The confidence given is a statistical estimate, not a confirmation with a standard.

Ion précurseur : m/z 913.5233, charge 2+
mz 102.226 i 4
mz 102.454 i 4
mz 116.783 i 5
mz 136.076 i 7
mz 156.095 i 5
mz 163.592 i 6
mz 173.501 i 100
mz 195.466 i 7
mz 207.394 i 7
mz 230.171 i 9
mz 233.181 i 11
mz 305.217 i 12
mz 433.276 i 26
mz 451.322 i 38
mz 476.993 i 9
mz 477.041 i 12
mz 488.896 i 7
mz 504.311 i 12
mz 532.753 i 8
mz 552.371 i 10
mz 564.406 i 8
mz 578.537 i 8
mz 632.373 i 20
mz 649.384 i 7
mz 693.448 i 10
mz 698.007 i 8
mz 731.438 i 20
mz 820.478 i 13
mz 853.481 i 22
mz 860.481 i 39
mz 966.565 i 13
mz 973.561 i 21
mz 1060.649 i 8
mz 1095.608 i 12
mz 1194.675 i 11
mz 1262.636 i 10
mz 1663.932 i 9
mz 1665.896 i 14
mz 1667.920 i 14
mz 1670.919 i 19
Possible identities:
- (+304.21)-QAQVEIC(+57.02)ELK(+304.21) (99%)
Mods: a TMTpro tag on the N-terminus, carbamidomethylation on C7 and a TMTpro tag on K10
Elemental formula: C67[13C]14H138N16[15N]4O24S
Error: +3.1 ppm
Protein: Golgb1 protein (Golgb1, B2RWW2)
Taxon: Mus musculus
Measured neutral mass: 1825.032 Da
Order taken from the database: none
Fragment ions:
mz 102.226 i 4 ann ?
mz 102.454 i 4 ann ?
mz 116.783 i 5 ann ?
mz 136.076 i 7 ann ?
mz 156.095 i 5 ann ?
mz 163.592 i 6 ann ?
mz 173.501 i 100 ann ?
mz 195.466 i 7 ann ?
mz 207.394 i 7 ann ?
mz 230.171 i 9 ann ?
mz 233.181 i 11 ann ?
mz 305.217 i 12 ann whole tag
mz 433.276 i 26 ann b1
mz 451.322 i 38 ann y1
mz 476.993 i 9 ann ?
mz 477.041 i 12 ann ?
mz 488.896 i 7 ann ?
mz 504.311 i 12 ann b2
mz 532.753 i 8 ann ?
mz 552.371 i 10 ann ?
mz 564.406 i 8 ann y2
mz 578.537 i 8 ann ?
mz 632.373 i 20 ann b3
mz 649.384 i 7 ann ?
mz 693.448 i 10 ann y3
mz 698.007 i 8 ann ?
mz 731.438 i 20 ann b4
mz 820.478 i 13 ann ?
mz 853.481 i 22 ann y4
mz 860.481 i 39 ann b5
mz 966.565 i 13 ann y5
mz 973.561 i 21 ann b6
mz 1060.649 i 8 ann ?
mz 1095.608 i 12 ann y6
mz 1194.675 i 11 ann y7
mz 1262.636 i 10 ann b8
mz 1663.932 i 9 ann ?
mz 1665.896 i 14 ann ?
mz 1667.920 i 14 ann ?
mz 1670.919 i 19 ann ?

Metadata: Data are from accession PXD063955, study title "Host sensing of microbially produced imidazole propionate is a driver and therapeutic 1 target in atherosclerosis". Species sampled: Mus musculus. Peptides were produced with trypsin as the protease. Data were collected with HCD fragmentation on Orbitrap Fusion.